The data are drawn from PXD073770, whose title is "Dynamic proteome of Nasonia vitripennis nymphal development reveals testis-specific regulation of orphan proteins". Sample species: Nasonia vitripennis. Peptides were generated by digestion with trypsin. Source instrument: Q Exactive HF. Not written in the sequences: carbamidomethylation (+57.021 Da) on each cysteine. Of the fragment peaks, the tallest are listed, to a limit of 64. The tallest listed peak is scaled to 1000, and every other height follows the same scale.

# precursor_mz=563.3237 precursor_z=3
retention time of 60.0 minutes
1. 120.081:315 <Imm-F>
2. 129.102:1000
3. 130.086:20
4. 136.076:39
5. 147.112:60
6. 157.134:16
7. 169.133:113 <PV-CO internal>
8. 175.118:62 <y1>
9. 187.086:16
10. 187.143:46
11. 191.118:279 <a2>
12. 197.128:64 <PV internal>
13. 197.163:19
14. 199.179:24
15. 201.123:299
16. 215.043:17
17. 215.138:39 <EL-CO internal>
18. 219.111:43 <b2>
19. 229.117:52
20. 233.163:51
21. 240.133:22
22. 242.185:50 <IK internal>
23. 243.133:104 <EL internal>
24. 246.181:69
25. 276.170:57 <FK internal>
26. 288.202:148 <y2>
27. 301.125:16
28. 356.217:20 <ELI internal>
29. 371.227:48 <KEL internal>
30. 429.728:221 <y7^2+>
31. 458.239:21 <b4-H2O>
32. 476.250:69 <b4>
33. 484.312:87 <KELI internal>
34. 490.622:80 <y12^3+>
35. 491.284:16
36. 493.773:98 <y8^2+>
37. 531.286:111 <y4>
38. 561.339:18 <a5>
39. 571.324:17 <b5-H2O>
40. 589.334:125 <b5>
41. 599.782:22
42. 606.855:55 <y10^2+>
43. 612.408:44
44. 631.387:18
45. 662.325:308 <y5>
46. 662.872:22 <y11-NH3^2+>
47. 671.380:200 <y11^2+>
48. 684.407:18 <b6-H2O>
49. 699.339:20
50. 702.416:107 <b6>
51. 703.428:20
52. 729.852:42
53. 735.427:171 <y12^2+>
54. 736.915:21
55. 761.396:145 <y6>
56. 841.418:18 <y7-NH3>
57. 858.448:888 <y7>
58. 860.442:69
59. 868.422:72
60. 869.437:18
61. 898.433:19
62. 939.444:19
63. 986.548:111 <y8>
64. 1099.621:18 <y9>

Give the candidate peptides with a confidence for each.
AFKELIKPVMNELR (0.99)